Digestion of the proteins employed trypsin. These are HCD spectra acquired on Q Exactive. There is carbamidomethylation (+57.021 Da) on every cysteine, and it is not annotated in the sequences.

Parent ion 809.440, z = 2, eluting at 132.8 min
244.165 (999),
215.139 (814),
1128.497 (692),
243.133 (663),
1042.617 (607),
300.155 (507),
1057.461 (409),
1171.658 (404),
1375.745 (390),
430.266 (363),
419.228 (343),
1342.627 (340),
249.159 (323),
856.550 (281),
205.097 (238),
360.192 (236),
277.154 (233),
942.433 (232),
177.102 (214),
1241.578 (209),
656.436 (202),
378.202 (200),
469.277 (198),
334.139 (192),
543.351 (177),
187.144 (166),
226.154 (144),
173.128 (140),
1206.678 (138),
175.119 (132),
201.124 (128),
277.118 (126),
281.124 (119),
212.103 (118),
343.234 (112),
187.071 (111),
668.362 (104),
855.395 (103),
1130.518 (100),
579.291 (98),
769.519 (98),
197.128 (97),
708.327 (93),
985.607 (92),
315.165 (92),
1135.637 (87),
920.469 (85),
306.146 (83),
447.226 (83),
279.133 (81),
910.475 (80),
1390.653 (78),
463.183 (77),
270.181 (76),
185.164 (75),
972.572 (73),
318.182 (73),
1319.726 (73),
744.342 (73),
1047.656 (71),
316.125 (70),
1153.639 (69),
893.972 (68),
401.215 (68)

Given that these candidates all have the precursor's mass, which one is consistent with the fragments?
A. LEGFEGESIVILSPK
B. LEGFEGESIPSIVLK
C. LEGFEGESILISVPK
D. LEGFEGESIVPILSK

C, which is LEGFEGESILISVPK. Tally of matched b and y ions: 11 for A, 10 for B, 13 for C and 10 for D.

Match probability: 99%
Interpreted peaks:
244.165: y2
215.139: a2
243.133: b2
1042.617: y10
300.155: b3
1171.658: y11
1375.745: y13
430.266: y4
419.228: a4
856.550: y8
205.097: int(GF)
177.102: int(GF-CO)
656.436: y6
334.139: int(EGF)
543.351: y5
226.154: y2-H2O
173.128: int(SI-CO)
201.124: int(SI)
277.118: int(FE)
343.234: y3
187.071: int(EG)
769.519: y7
197.128: int(VP)
447.226: b4
463.183: int(EGFE)
1153.639: y11-H2O